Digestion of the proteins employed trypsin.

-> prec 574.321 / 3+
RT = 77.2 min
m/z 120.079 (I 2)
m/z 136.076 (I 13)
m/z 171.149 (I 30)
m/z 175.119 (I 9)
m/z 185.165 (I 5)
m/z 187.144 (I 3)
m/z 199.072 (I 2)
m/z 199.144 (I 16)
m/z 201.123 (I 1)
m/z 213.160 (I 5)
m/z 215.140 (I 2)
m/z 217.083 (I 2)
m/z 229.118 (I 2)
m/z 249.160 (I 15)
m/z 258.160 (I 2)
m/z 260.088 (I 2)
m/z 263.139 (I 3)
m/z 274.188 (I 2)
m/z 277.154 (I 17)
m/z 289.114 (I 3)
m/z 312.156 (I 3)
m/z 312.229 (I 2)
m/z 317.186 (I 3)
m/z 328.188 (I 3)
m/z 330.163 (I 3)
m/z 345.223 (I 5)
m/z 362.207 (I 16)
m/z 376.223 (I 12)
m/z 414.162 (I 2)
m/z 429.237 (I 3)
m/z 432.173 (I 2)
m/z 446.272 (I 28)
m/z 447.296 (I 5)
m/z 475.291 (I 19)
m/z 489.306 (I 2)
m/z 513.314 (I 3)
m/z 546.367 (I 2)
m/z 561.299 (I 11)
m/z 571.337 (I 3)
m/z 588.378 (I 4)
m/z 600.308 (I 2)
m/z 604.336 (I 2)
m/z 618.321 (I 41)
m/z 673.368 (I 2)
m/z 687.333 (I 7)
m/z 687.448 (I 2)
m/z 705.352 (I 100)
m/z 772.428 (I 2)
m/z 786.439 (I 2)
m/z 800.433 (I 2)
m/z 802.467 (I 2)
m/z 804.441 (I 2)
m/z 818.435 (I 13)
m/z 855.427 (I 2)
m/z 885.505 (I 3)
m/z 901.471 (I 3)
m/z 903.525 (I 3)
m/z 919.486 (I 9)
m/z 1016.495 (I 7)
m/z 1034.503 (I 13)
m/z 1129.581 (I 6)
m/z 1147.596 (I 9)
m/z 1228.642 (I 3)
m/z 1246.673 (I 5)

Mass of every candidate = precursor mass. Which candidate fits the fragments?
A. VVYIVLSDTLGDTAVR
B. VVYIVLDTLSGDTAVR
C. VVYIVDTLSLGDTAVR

VVYIVLDTLSGDTAVR, labeled B. Per candidate, the matched b and y ions number 13 for A, 18 for B and 13 for C.

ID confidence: 0.99
Assignments: y1 (175.119) | y2 (274.188) | y3 (345.223) | y4 (446.272) | y5 (561.299) | y6 (618.321) | y7 (705.352) | y8 (818.435) | y9 (919.486) | y10 (1034.503) | y11 (1147.596) | y12 (1246.673) | b2 (199.144) | b3 (362.207) | b4 (475.291) | b6 (687.448) | b7 (802.467) | b8 (903.525) | y6-18 (600.308) | y8-18 (800.433) | y9-18 (901.471) | y10-18 (1016.495) | y11-18 (1129.581) | y12-18 (1228.642) | b8-18 (885.505) | a2 (171.149) | a4 (447.296) | internal IV-28 (185.165) | internal TL-28 (187.144) | internal DT-18 (199.072) | internal LS (201.123) | internal IV (213.160) | internal TL (215.140) | internal DT (217.083) | internal LD (229.118) | internal YI-28 (249.160) | internal SGD (260.088) | internal VY (263.139) | internal YI (277.154) | internal LDT-18 (312.156) | internal VLD (328.188) | internal LDT (330.163) | internal VYI (376.223) | internal VLDT (429.237) | internal YIVL (489.306) | immonium Y (136.076)